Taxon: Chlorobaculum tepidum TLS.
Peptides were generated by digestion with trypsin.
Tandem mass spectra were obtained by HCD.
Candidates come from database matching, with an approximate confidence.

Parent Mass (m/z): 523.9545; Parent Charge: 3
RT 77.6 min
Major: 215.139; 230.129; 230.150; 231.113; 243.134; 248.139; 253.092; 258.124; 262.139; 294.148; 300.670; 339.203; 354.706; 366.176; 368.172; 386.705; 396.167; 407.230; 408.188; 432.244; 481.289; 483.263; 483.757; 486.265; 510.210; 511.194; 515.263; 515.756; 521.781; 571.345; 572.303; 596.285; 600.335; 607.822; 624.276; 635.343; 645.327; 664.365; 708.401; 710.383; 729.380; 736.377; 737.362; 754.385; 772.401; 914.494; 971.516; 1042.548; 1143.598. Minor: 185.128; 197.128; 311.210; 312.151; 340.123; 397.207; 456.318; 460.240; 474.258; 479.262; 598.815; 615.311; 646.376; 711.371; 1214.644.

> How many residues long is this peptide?
Its length is 16 residues.

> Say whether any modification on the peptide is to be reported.
None to report.

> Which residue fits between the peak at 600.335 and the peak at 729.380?
The two peaks differ by 129.045; this matches glutamate (E), residue mass 129.043.

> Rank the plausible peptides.
LELATAGGKEPAGIDK
Estimated confidence: very high, 99%
Runners-up: none

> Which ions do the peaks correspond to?
185.128 internal LA; 215.139 a2; 243.134 b2; 262.139 y2; 300.670 y6(2+); 339.203 internal PAGI; 432.244 y4; 486.265 y10(2+); 521.781 y11(2+); 572.303 y12(2+); 598.815 y13-H2O(2+); 600.335 y6; 607.822 y13(2+); 664.365 y14(2+); 711.371 y7-H2O; 729.380 y7; 914.494 y9; 971.516 y10; 1042.548 y11; 1143.598 y12; 1214.644 y13
Further peaks fit a co-eluting peptide: QFHDILM(ox)K/2 at m/z 524.27, with 294.148 y2; 407.230 y3; 635.343 y5; 754.385 b6; 772.401 y6